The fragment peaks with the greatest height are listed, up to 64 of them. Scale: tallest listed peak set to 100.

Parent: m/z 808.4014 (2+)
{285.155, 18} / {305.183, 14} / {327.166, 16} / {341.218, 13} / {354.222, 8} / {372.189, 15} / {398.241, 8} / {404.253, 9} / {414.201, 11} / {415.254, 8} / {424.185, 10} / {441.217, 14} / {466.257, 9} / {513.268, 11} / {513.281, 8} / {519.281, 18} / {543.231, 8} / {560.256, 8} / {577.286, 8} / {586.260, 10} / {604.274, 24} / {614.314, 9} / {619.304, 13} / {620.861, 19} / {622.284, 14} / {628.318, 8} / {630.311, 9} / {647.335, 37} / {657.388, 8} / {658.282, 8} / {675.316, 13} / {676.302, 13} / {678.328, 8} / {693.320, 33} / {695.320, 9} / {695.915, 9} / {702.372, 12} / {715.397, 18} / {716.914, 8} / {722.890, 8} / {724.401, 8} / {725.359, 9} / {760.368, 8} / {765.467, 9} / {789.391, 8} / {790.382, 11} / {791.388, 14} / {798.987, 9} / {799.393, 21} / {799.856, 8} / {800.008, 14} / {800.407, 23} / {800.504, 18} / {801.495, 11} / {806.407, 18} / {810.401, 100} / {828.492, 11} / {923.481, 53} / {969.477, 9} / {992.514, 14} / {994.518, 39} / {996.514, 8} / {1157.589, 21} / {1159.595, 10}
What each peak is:
| m/z | ion |
|---|---|
| 305.183 | y3 +TGK |
| 404.253 | y4 +V |
| 519.281 | y5 +D |
| 647.335 | y6 +Q |
| 810.401 | y7 +Y |
| 923.481 | y8 +I |
| 994.518 | y9 +A |
| 1157.589 | y10 +Y |
| 285.155 | b3 +GLN |
| 372.189 | b4 +S |
| 622.284 | b6 +SY |
| 693.320 | b7 +A |
| 806.407 | b8 +I |
| 969.477 | b9 +Y |
| 630.311 | y6-NH3 |
| 441.217 | b5-H2O |
| 604.274 | b6-H2O |
| 675.316 | b7-H2O |
| 676.302 | b7-NH3 |
| 789.391 | b8-NH3 |
| 799.393 | precursor-H2O^2 |
Proposed sequence: GLNSSYAIYQDVTGK [very high]
Modifications: none
Molecular formula: C71H110N18O25
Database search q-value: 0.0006
From protein: Ketol-acid reductoisomerase (ilvC, A0A5C6LHS7)
Residues: 164-178
Order not shown by the fragments: G1-N3, T13-K15

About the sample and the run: Sample: Phocaeicola dorei CL02T00C15. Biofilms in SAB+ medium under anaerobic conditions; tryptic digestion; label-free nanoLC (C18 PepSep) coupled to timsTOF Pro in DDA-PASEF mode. Sample details: strain: CL02T00C15; medium: SAB+ broth. Proteolysis: trypsin. Spectra were acquired on timsTOF Pro.